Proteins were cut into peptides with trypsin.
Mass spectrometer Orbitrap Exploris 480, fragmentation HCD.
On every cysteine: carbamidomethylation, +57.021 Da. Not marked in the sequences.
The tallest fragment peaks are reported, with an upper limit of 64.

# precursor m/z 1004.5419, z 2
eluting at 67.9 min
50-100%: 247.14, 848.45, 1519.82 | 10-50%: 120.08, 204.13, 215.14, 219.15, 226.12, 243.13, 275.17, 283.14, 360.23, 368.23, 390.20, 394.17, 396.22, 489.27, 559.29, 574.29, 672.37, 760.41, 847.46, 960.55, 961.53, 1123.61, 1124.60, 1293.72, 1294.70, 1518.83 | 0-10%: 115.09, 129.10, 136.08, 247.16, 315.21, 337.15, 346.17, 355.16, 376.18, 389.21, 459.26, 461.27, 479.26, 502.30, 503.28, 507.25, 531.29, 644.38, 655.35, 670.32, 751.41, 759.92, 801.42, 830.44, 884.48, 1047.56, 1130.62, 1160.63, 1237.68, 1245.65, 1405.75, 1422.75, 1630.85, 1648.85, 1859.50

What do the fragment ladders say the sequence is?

The precursor is at m/z 1004.5419, its charge is 2+, and its neutral mass is 2007.069 Da.

y ions read from the C-terminal end; the starting point is water plus a proton (19.018):
y2 204.13: +185.11 = a gap that could be G + K
y3 275.17: +71.04 = A
y4 390.20: +115.03 = perhaps D
y5 503.28: +113.08 = L/I
y7 751.41: +248.13 = a gap that could be F + T
y8 848.45: +97.04 = P
y9 961.53: +113.08 = L/I
y10 1124.60: +163.07 = Y
y11 1237.68: +113.08 = L/I
y12 1294.70: +57.02 = G
y13 1422.75: +128.05 = Q
y14 1519.82: +97.07 = P
y15 1648.85: +129.03 = E
MH+ exceeds the last y ion by 359.23, corresponding to an unassigned stretch

b ions read from the N-terminal end; the starting point is a proton (1.007):
b2 247.14: +246.13 = a gap that could be F + V
b3 360.23: +113.09 = L/I
b4 489.27: +129.04 = E
b 884.48: +395.21 = an unassigned stretch
b 1047.56: +163.08 = Y
b 1160.63: +113.07 = L/I

What the steps support is [gap 246.13]LEPQGLYLP[gap 248.13]L[gap 115.03]A[gap 185.11]; they leave the rest open. Each L may be isoleucine.

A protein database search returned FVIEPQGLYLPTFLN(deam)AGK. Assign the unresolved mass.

246.13 Da is FV, whose residues add up to 246.137.
248.13 Da is TF, whose residues add up to 248.116.
115.03 Da is N(deam), whose residues add up to 115.027.
185.11 Da is GK, whose residues add up to 185.116.
Whole peptide: calculated 2007.072 Da, measured 2007.069.

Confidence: probable
Marked peaks: y8 at 848.45 | b2 at 247.14 | y14 at 1519.82 | y14^2 at 760.41 | a2 at 219.15 | b3 at 360.23 | y10 at 1124.60 | y9 at 961.53 | y12 at 1294.70 | y4 at 390.20 | immonium F at 120.08 | int PQ at 226.12 | int PQGLYL at 672.37 | int IE at 243.13 | int PQGL at 396.22 | b4 at 489.27 | y3 at 275.17 | y2 at 204.13 | int PTFLN(deam) at 574.29 | int PQG at 283.14 | int IE-CO at 215.14 | int PQGLY at 559.29 | a4 at 461.27 | y11 at 1237.68 | y15-H2O at 1630.85 | y7 at 751.41 | int FLN(deam) at 376.18 | b10 at 1160.63 | int EPQ-H2O at 337.15 | immonium Y at 136.08 | y15 at 1648.85 | y8-H2O at 830.44 | b8 at 884.48 | b9 at 1047.56 | y5 at 503.28 | y1-H2O at 129.10 | y13-NH3 at 1405.75 | int LPTF at 459.26 | int EPQ at 355.16 | y13 at 1422.75 | int PTF at 346.17